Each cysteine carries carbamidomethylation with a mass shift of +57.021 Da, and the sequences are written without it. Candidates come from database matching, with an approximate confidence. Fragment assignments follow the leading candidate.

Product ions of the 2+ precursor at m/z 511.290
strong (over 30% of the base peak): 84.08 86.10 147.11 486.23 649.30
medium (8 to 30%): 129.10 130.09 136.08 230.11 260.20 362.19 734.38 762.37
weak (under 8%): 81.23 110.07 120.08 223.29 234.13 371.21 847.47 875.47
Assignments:
mz,ion
147.11,y1 +K
260.20,y2 +I
371.21,b3 +RVD
486.23,b4 +D
649.30,b5 +Y
762.37,b6 +I
875.47,b7 +I
129.10,y1-H2O
130.09,y1-NH3
847.47,y7-H2O
734.38,a6
84.08,K-NH3 immonium
86.10,L/I immonium
136.08,Y immonium
ID: RVDDYIIK
Assignment confidence: very high
Modified residues: none; Elemental formula: C46H76N12O14; Theoretical neutral mass: 1020.5604 Da; Matched intensity: 90%; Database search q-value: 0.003; Precursor neutral mass: 1020.565 Da; Cleavage: one end was not made by the enzyme

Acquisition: Protein digestion was performed with trypsin. Fragmentation | HCD.